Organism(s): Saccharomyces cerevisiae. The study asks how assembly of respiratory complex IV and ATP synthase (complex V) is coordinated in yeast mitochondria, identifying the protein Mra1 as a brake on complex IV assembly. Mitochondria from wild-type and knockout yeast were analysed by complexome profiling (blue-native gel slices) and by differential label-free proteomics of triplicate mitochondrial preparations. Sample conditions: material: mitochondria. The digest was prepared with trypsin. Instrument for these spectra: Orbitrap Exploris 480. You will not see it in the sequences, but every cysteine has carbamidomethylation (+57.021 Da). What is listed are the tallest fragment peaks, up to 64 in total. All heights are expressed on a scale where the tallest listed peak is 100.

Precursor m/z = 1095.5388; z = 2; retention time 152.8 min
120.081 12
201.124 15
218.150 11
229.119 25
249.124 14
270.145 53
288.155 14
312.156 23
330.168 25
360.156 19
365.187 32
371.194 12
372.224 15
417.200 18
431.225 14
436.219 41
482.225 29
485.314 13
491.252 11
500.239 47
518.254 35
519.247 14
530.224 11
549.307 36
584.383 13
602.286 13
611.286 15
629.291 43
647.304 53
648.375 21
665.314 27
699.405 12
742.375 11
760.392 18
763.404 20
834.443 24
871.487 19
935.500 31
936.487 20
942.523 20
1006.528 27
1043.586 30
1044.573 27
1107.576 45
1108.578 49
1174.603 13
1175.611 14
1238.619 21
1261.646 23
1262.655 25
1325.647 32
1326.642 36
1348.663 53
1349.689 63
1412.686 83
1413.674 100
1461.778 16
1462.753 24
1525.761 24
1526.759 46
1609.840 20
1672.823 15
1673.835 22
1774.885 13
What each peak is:
y_14: 1412.686
b_6-H2O: 647.304
b_3-H2O: 270.145
y_11 13C: 1108.578
b_5-H2O: 500.239
y_11: 1107.576
y_4: 436.219
y_5: 549.307
y_13 13C: 1326.642
b_5: 518.254
y_13: 1325.647
y_3: 365.187
y_9: 935.500
b_6: 665.314
y_10: 1006.528
int VE: 229.119
y_13-CH4SO 13C: 1262.655
int TVE: 330.168
y_8: 834.443
y_15: 1525.761
y_13-CH4SO: 1261.646
int TVE-H2O: 312.156
y_16 13C: 1673.835
y_12: 1238.619
y_6: 648.375
y_7: 763.404
y_10-CH4SO: 942.523
y_9-CH4SO: 871.487
b_7-H2O: 760.392
b_4: 417.200
y_2-NH3: 201.124
y_4-CH4SO: 372.224
y_16: 1672.823
b_3: 288.155
int TF: 249.124
immonium F: 120.081
y_7-CH4SO: 699.405
y_2: 218.150
int ETFI: 491.252
Leading candidate: STVETFISSMTATADVLAM[+15.9949]AK
Probability correct: 0.99
Molecular formula: C93H156N22O34S2
Monoisotopic mass: 2189.0596 Da
Intensity explained: 62%
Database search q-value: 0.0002
Species: Saccharomyces cerevisiae